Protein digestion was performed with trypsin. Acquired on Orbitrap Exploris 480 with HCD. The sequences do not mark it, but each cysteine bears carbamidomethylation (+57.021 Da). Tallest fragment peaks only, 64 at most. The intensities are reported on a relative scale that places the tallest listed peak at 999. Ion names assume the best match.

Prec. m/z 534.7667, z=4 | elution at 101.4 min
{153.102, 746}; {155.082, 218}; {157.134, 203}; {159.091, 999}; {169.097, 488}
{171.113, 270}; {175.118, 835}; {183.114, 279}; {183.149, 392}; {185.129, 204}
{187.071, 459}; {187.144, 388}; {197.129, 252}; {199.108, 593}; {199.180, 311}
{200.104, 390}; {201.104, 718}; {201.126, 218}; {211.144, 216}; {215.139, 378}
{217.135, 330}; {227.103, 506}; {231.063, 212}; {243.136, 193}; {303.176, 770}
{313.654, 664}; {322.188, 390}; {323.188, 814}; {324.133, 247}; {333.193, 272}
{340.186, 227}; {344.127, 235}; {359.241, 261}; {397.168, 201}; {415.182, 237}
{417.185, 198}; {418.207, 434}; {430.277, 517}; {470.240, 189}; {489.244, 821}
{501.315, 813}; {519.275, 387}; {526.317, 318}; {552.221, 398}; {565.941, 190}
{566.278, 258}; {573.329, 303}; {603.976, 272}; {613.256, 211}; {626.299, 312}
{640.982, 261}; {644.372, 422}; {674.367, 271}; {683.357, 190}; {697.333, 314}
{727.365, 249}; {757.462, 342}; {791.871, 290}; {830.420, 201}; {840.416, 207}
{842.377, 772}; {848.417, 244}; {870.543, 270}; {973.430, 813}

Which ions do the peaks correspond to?
y1 +R at 175.118 | y3 +GA at 303.176 | y4 +N[Deamidated] at 418.207 | y5 +A at 489.244 | y6 +H at 626.299 | y6^2 at 313.654 | y7 +A at 697.333 | y13^2 at 791.871 | y14^2 +L at 848.417 | y14^3 at 565.941 | b2 +TP at 199.108 | a2 at 171.113 | internal PEL at 340.186 | immonium W at 159.091 | y14^3 M+1 at 566.278

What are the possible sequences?
TPELLWRPEWMAHAN[Deamidated]GAR - secure

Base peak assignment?
The ion observed at m/z 159.091 is immonium W. It represents the immonium ion of tryptophan.